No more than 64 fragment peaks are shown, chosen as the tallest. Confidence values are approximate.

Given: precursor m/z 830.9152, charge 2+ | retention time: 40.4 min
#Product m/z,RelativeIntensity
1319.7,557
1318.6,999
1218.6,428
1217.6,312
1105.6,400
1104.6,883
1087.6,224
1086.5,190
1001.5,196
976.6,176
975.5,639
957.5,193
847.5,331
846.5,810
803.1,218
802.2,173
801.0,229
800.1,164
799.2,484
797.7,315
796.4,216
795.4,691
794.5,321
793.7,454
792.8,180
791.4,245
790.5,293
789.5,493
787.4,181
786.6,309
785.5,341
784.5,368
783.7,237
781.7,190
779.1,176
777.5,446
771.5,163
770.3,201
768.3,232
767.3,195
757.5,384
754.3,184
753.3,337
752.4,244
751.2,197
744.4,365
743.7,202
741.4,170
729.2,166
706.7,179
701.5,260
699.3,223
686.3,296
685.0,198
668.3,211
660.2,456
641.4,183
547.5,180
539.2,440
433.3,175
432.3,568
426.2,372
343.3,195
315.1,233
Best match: [+57.0215]-VWTIEEGELDKER (prob. 0.55) / something unlisted (prob. 0.45)
Precursor neutral mass: 1659.816 Da
Annotated peaks:
343.3,b(2)
426.2,b(3)-H2O
432.3,y(3)
433.3,y(3) isotope
668.3,b(5)-H2O
686.3,b(5)
789.5,y(6)
790.5,y(6) isotope
846.5,y(7)
847.5,y(7) isotope
957.5,y(8)-H2O
975.5,y(8)
976.6,y(8) isotope
1001.5,b(8)
1087.6,y(9)-NH3
1104.6,y(9)
1105.6,y(9) isotope
1217.6,y(10)
1318.6,y(11)
1319.7,y(11) isotope

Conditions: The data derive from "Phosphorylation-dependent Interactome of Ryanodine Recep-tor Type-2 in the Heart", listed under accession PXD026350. The material is from Mus musculus. Cleavage enzyme: trypsin. Instrument = LTQ Orbitrap Discovery; fragmentation = CID. MS2 resolution: low (0.5 m/z tolerance).